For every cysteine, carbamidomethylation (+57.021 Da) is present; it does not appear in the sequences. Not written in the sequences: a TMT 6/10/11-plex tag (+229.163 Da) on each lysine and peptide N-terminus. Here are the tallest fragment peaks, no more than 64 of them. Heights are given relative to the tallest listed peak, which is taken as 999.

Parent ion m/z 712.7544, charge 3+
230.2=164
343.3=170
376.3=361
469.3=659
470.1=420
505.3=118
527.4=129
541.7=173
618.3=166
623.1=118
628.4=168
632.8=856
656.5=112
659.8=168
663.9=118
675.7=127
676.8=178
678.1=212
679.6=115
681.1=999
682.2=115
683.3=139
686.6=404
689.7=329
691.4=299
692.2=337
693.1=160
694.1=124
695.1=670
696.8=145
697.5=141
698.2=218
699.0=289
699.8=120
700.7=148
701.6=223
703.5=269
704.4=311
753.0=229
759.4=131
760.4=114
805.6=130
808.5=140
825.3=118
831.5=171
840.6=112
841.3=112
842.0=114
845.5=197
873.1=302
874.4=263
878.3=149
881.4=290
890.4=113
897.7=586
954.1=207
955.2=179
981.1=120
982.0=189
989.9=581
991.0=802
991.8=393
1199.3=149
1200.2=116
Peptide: ILATMNPGGDFGKK, near certain
Calculated mass: 2135.2381 Da; Precursor mass error: +1.5 ppm; Explained intensity: 26%; Protein match: Midasin (MDN1, Q9NU22); Location: 1517-1530; Taxon: Homo sapiens; Neutral mass: 2135.241 Da
Peak identities:
230.2=164 (n/a)
343.3=170 (b1)
376.3=361 (y1)
469.3=659 (y4^2)
470.1=420 (n/a)
505.3=118 (n/a)
527.4=129 (b3)
541.7=173 (n/a)
618.3=166 (n/a)
623.1=118 (n/a)
628.4=168 (b4)
632.8=856 (y8^2)
656.5=112 (n/a)
659.8=168 (n/a)
663.9=118 (n/a)
675.7=127 (n/a)
676.8=178 (n/a)
678.1=212 (n/a)
679.6=115 (n/a)
681.1=999 (n/a)
682.2=115 (n/a)
683.3=139 (n/a)
686.6=404 (n/a)
689.7=329 (y9^2)
691.4=299 (n/a)
692.2=337 (n/a)
693.1=160 (n/a)
694.1=124 (n/a)
695.1=670 (n/a)
696.8=145 (n/a)
697.5=141 (n/a)
698.2=218 (n/a)
699.0=289 (n/a)
699.8=120 (n/a)
700.7=148 (n/a)
701.6=223 (n/a)
703.5=269 (n/a)
704.4=311 (n/a)
753.0=229 (n/a)
759.4=131 (b5)
760.4=114 (n/a)
805.6=130 (y11^2)
808.5=140 (n/a)
825.3=118 (n/a)
831.5=171 (n/a)
840.6=112 (n/a)
841.3=112 (y12^2)
842.0=114 (n/a)
845.5=197 (a6)
873.1=302 (n/a)
874.4=263 (n/a)
878.3=149 (n/a)
881.4=290 (b13^2)
890.4=113 (n/a)
897.7=586 (y13^2)
954.1=207 (n/a)
955.2=179 (n/a)
981.1=120 (n/a)
982.0=189 (n/a)
989.9=581 (n/a)
991.0=802 (n/a)
991.8=393 (n/a)
1199.3=149 (n/a)
1200.2=116 (n/a)

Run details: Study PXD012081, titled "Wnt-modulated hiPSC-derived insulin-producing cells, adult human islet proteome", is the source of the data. Organism of origin: Homo sapiens. The sample: run type: fraction series; material: hiPSC-derived pancreatic endocrine cells and adult pancreatic islets (mixed in TMT pool); extract: basic pH reversed-phase peptide fraction. The protease used was trypsin. Peptides were fragmented with CID and the spectra were recorded on Orbitrap Fusion. Expect fragment mass errors of up to 0.5 m/z.